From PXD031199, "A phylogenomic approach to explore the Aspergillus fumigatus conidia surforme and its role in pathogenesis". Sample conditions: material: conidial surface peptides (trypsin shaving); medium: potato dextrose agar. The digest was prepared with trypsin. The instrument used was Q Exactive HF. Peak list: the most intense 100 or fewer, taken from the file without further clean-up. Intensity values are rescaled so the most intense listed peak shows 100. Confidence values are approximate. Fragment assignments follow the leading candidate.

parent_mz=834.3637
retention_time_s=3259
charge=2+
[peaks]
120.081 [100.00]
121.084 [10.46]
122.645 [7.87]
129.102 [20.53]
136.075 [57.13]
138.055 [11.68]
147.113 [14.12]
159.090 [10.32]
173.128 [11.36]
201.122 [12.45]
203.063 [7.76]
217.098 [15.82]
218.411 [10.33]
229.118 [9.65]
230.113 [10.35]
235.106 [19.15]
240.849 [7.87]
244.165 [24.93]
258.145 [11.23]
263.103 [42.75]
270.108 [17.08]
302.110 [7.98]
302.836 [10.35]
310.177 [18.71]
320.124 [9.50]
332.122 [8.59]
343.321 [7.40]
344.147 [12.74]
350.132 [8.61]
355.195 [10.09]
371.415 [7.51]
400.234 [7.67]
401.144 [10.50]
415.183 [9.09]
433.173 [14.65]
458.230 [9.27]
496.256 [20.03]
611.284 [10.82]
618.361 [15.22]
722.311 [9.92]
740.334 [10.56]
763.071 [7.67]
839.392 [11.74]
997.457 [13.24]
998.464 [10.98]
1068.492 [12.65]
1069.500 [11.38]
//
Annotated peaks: Imm-F = 120.081 | Imm-F iso1 = 121.084 | y1-18 = 129.102 | Imm-Y = 136.075 | y1 = 147.113 | Imm-W = 159.090 | int VE-28 = 201.122 | int VE = 229.118 | int ASA = 230.113 | a2 = 235.106 | int SAV = 258.145 | b2 = 263.103 | y2 = 310.177 | b3-18 = 332.122 | int VED = 344.147 | b3 = 350.132 | int AVED = 415.183 | y3 = 496.256 | y4 = 611.284 | y5-18 = 722.311 | y5 = 740.334 | y6 = 839.392 | y8 = 997.457 | y8 iso1 = 998.464 | y9 = 1068.492 | y9 iso1 = 1069.500
Candidate: FDSSYASAVEDWYK
Match confidence: very high
Precursor neutral mass: 1666.713 Da | Order not fixed by the main ion series: F1-D2, S4-Y5, S7-A8